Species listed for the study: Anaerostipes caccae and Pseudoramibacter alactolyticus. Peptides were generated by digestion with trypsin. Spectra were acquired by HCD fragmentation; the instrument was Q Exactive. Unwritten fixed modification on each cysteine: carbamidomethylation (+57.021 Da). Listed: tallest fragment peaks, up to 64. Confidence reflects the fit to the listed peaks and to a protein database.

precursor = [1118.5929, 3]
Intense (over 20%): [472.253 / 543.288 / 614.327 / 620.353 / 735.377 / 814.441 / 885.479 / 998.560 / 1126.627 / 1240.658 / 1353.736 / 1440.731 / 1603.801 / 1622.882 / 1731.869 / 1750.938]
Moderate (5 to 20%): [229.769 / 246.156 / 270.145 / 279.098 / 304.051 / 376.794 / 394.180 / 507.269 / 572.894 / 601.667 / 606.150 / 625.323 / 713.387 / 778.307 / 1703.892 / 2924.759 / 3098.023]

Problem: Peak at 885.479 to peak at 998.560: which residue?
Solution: gap=113.081; residue=leucine or isoleucine (L/I); residue mass=113.084

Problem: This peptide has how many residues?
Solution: 32 residues long.

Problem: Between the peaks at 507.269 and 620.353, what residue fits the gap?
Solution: A difference of 113.084 is observed; it matches leucine or isoleucine (L/I), residue mass 113.084.

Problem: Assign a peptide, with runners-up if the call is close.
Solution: {"ANAHILDKVTVDYYGAPTAINQLATVAAPEAR": 0.99}

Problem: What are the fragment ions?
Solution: y2 at 246.156 | y4 at 472.253 | y5 at 543.288 | y6 at 614.327 | y7 at 713.387 | y8 at 814.441 | y9 at 885.479 | y10 at 998.560 | y11 at 1126.627 | y12 at 1240.658 | y13 at 1353.736 | y16 at 1622.882 | y18 at 1750.938 | b4 at 394.180 | b5 at 507.269 | b6 at 620.353 | b7 at 735.377 | b13 at 1440.731 | b14 at 1603.801 | b16 at 1731.869 | int APT at 270.145 | int DY at 279.098